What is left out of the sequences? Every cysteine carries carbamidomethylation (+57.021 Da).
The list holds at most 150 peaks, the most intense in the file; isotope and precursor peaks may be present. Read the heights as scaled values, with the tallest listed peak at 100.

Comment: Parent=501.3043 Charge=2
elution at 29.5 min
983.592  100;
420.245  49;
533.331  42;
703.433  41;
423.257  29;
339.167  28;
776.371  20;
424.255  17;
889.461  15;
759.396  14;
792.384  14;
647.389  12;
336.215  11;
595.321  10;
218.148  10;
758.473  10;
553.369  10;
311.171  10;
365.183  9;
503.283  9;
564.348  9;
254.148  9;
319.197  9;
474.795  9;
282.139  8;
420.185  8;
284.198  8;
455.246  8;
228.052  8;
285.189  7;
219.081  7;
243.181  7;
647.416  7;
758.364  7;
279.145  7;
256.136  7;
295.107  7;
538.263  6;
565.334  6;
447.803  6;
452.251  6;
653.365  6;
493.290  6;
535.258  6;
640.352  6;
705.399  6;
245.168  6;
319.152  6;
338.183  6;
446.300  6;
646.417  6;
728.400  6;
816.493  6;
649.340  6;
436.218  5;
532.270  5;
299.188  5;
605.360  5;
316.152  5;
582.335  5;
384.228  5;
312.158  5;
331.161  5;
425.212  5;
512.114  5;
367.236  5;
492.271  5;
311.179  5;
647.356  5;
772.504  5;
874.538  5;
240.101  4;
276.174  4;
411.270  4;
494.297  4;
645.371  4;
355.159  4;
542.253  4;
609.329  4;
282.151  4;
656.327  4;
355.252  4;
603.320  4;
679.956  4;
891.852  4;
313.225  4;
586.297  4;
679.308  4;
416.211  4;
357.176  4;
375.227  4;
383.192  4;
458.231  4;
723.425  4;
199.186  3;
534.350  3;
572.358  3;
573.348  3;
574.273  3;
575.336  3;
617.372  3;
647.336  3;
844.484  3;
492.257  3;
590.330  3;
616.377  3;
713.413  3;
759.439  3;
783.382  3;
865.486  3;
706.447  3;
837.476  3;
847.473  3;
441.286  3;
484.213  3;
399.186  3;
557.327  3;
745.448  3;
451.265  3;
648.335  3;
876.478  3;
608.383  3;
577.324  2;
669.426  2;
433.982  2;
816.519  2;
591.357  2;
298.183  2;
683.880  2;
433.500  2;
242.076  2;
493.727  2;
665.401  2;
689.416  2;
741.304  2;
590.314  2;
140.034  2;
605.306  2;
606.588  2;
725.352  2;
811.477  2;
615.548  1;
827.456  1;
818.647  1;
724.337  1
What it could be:
  QGLGLITTAK, probability 0.99
Modified residues: none | Chemical formula: C44H80N12O14 | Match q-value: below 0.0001 | Observed mass: 1000.594 Da | Order taken from the database: Q1-G2, A9-K10
Marked peaks: [(218.148, "y2+"), (319.197, "y3+"), (420.245, "y4+"), (533.331, "y5+"), (646.417, "y6+"), (703.433, "y7+"), (816.519, "y8+"), (338.183, "b4-H2O+"), (339.167, "b4-NH3+"), (451.265, "b5-H2O+"), (452.251, "b5-NH3+"), (564.348, "b6-H2O+"), (565.334, "b6-NH3+"), (665.401, "b7-H2O+"), (837.476, "b9-H2O+"), (284.198, "int LGL")]

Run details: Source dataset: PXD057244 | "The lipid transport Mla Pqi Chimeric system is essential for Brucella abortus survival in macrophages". The sample was prepared from Brucella abortus. Sample conditions: material: cell lysate; extract: Strep-tag affinity pull-down of MpcA (MagStrep XT beads). The peptides result from digestion with trypsin. For these measurements the instrument was timsTOF Pro.